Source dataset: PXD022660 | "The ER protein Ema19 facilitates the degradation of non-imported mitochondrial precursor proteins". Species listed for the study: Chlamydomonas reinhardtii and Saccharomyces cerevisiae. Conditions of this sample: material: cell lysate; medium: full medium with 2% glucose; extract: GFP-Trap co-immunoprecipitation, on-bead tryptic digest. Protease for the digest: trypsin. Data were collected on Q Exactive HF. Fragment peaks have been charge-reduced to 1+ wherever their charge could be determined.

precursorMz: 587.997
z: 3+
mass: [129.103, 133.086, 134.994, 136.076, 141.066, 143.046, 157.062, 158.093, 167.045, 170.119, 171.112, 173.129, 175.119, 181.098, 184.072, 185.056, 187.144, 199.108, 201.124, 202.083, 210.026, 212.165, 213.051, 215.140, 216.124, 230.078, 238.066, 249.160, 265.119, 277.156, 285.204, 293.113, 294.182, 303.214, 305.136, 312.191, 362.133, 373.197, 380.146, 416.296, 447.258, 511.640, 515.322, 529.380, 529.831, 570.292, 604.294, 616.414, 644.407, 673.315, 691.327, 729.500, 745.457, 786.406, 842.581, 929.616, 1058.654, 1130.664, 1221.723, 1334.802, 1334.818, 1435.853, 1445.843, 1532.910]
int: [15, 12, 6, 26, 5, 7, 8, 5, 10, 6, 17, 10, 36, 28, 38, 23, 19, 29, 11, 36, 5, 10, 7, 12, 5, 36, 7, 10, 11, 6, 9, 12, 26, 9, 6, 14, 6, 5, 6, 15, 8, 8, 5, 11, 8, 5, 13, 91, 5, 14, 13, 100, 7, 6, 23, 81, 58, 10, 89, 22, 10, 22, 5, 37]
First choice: NDPTLYESIISLLKR
Probability: 0.99
PTMs: none; Molecular formula: C79H132N20O25; Calculated mass: 1760.9672 Da; Share of listed intensity explained: 80%; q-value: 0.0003; Protein match: Coatomer subunit gamma (SEC21, P32074); Location: 522-536; Protein's organism: Saccharomyces cerevisiae
Ion assignments:
m/z 136.076: immonium Y
m/z 158.093: y1-NH3
m/z 171.112: internal-PT-CO
m/z 173.129: internal-SI-CO
m/z 175.119: y1
m/z 181.098: internal-PT-H2O
m/z 187.144: internal-TL-CO
m/z 199.108: internal-PT
m/z 201.124: internal-SI
m/z 202.083: a2
m/z 213.051: b2-NH3
m/z 215.140: internal-TL
m/z 230.078: b2
m/z 249.160: internal-LY-CO
m/z 265.119: internal-YE-CO
m/z 277.156: internal-LY
m/z 285.204: y2-H2O
m/z 293.113: internal-YE
m/z 294.182: internal-PTL-H2O
m/z 303.214: y2
m/z 312.191: internal-PTL
m/z 362.133: internal-YES-H2O
m/z 380.146: internal-YES
m/z 416.296: y3
m/z 511.640: y13^3
m/z 529.380: y4
m/z 529.831: y9^2
m/z 604.294: internal-PTLYE
m/z 616.414: y5
m/z 691.327: internal-PTLYES
m/z 729.500: y6
m/z 842.581: y7
m/z 929.616: y8
m/z 1058.654: y9
m/z 1221.723: y10
m/z 1334.802: y11
m/z 1435.853: y12
m/z 1532.910: y13